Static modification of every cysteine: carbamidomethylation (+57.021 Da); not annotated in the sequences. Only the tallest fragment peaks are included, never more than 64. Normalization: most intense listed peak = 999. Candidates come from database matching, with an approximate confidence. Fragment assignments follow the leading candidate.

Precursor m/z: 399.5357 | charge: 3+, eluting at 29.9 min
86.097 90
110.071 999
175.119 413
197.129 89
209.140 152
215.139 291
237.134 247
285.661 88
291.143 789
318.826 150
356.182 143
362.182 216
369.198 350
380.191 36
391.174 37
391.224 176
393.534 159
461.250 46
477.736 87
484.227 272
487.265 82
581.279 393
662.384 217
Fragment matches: L/I immonium (86.10), H immonium (110.07), y(1) (175.12), HV-CO internal (209.14), a(2) (215.14), HV internal (237.13), y(5)++ (291.14), y(8)+++ (318.83), b(3)-H2O (362.18), y(3) (369.20), b(3) (380.19), p-H2O+++ (393.53), b(4)-H2O (461.25), y(8)++ (477.74), y(4) (484.23), y(5) (581.28)
Peptide call: EIHVHPDGHR
Certainty: confident, 99%
Other contenders: none
Mods: none; Theoretical neutral mass: 1195.5847 Da; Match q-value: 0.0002; Organism: Pseudomonas putida; Observed mass: 1195.585 Da; Order taken from the database: E1-I2, V4-H5, G8-H9

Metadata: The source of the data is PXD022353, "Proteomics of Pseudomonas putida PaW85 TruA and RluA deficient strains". The analysed material came from Pseudomonas putida KT2440. Sample details: strain: PaW85 (KT2440 isogenic); material: whole cells; genotype: wild type; medium: M9 glucose + casamino acids; time: mid-log phase. Digestion was done with trypsin. Note that the instrument was LTQ Orbitrap XL.